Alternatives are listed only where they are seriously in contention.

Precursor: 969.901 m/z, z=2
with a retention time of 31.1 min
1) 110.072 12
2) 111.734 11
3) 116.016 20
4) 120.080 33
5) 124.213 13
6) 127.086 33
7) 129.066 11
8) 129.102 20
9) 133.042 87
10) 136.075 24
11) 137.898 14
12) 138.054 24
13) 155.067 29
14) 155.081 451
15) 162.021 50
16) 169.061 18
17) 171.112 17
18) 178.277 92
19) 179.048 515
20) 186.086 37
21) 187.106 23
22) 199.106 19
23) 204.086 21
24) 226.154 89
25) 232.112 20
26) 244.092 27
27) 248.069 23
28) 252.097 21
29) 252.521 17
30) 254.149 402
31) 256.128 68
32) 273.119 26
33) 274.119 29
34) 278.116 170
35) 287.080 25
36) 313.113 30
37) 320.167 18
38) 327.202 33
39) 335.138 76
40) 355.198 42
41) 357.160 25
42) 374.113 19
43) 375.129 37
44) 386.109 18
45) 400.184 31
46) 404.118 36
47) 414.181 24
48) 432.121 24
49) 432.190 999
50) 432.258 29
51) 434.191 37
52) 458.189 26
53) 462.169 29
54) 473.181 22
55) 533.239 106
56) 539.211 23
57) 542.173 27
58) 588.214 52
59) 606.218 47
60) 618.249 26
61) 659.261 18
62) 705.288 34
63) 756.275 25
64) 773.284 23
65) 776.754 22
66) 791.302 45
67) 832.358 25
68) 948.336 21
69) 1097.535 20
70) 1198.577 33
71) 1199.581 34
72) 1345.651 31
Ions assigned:
  179.048 y1 +C[Carbamidomethyl]
  278.116 y2 +V
  335.138 y3 +G
  432.190 y4 +P
  533.239 y5 +T
  186.086 b2 +GQ
  273.119 b3 +S
  791.302 b8
  414.181 y4-H2O
  169.061 b2-NH3
  313.113 b4-NH3
  773.284 b8-H2O
  127.086 internal-PG-CO
  155.081 internal-PG
  171.112 internal-TP-CO
  199.106 internal-TP
  244.092 internal-NE
  248.069 internal-SC[Carbamidomethyl]
  254.149 internal-PGV
  256.128 internal-TPG
  274.119 internal-C[Carbamidomethyl]L
  355.198 internal-TPGV
  458.189 internal-DVNE
  133.042 C(cam) immonium
Peptide call: GQSGSC[Carbamidomethyl]VDVNEC[Carbamidomethyl]LTPGVC[Carbamidomethyl] (confidence 90%)
Formula: C75H123N23O31S3
Intensity explained: 71%
Bond coverage: 8 of 17
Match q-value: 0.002
Source protein: Latent-transforming growth factor beta-binding protein 2 (LTBP2, Q14767)
Residues: 1003-1020
Protein's organism: Homo sapiens
Observed mass: 1937.787 Da
Cleavage: one end was not made by the enzyme

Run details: Source species: Homo sapiens. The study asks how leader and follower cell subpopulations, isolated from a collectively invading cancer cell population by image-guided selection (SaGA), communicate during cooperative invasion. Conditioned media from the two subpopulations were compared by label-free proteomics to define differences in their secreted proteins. Experimental condition: material: conditioned medium; strain: follower subpopulation. Enzyme used for proteolysis: trypsin. The peptide ions were fragmented by HCD; the mass spectrometer was Thermo Orbitrap Fusion Lumos Tribrid.